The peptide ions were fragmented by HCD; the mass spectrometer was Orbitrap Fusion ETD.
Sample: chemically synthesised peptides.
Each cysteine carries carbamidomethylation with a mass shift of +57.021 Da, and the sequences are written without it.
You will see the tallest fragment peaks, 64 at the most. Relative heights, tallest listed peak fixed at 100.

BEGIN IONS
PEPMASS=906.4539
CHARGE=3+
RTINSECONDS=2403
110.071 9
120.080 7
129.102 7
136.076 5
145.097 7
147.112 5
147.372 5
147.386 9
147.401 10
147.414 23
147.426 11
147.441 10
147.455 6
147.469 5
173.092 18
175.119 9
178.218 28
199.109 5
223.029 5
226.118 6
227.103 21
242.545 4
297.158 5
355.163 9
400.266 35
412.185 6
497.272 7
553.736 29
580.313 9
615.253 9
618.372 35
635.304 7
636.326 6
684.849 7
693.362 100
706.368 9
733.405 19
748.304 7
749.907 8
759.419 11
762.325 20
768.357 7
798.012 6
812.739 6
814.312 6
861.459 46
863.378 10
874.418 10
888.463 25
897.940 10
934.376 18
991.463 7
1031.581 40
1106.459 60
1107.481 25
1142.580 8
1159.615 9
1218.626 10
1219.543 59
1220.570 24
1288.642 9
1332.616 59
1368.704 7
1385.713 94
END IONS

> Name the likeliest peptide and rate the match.
  TAMSSHFTQDLLPEQGIQDAFPKR (prob. 99%)

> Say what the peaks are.
693.362  y12^2
1385.713  y12
1106.459  b10
1219.543  b11
1332.616  b12
861.459  y7
1031.581  y9
400.266  y3
618.372  y5
553.736  b10^2
1107.481  b10+i
227.103  int(PE)
762.325  b7
733.405  y6
173.092  b2
863.378  b8
1159.615  y10
110.071  immonium H
355.163  int(PEQ)
175.119  y1
580.313  y10^2
1288.642  y11
615.253  b6
1142.580  y10-17
749.907  y13^2
1368.704  y12-17
120.080  immonium F
145.097  a2
684.849  y12-17^2
412.185  int(PEQG)
636.326  y11-17^2
199.109  int(PE-28)

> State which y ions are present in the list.
y1, y3, y5, y6, y7, y9, y10, y11, y12 and y13.